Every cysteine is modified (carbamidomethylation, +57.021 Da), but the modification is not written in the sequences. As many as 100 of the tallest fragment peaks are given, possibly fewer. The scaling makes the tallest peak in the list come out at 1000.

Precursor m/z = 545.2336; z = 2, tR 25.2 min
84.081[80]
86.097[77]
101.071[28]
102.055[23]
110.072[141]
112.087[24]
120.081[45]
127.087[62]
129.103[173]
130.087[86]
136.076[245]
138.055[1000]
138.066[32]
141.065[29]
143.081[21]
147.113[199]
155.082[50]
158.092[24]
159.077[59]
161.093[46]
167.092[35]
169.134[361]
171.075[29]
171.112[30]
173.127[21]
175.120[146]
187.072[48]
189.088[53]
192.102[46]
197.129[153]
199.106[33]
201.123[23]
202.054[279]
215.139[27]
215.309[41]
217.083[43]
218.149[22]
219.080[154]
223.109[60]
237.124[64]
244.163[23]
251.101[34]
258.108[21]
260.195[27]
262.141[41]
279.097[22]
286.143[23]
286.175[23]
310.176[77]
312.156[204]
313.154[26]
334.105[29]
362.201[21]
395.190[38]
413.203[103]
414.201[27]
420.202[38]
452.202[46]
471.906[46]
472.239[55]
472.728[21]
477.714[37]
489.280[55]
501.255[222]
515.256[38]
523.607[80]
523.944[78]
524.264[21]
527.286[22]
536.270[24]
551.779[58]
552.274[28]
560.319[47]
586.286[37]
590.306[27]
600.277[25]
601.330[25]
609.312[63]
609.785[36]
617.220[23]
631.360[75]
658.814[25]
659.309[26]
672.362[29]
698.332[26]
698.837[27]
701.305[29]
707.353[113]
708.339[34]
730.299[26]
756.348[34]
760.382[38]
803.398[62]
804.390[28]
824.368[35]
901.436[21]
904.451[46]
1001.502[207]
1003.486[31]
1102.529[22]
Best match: ADM[Oxidation]M[Oxidation]AEVYK
Assignment confidence: fairly high
Elemental formula: C45H72N10O17S2
Calculated monoisotopic mass: 1088.4518 Da
Mass error: +0.7 ppm
Intensity explained: 18%
Species: Ectocarpus siliculosus
Precursor neutral mass: 1088.453 Da
Order not shown by the fragments: A1-D2, A5-V7
Assigned peaks: [(136.076, "imm Y"), (147.113, "y1+"), (129.103, "y1-H2O+"), (130.087, "y1-NH3+"), (84.081, "imm K-NH3"), (310.176, "y2+"), (609.312, "y5+"), (159.077, "a2+"), (187.072, "b2+"), (452.202, "y7++"), (420.202, "y7-CH4SO++"), (756.348, "y6+"), (334.105, "b3+"), (617.220, "b6-CH4SO+"), (102.055, "imm E")]

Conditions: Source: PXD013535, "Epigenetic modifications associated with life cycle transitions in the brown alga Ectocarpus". Taxonomy: Ectocarpus siliculosus. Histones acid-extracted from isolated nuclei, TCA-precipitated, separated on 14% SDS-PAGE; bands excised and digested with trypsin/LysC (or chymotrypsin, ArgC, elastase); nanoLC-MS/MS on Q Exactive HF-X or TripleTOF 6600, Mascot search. The sample: strain: Ec32; material: histones from isolated nuclei; extract: acid-extracted histones, SDS-PAGE gel band, protease digest. The digesting enzyme was trypsin. Fragmentation was carried out by HCD, with Q Exactive HF-X as the instrument.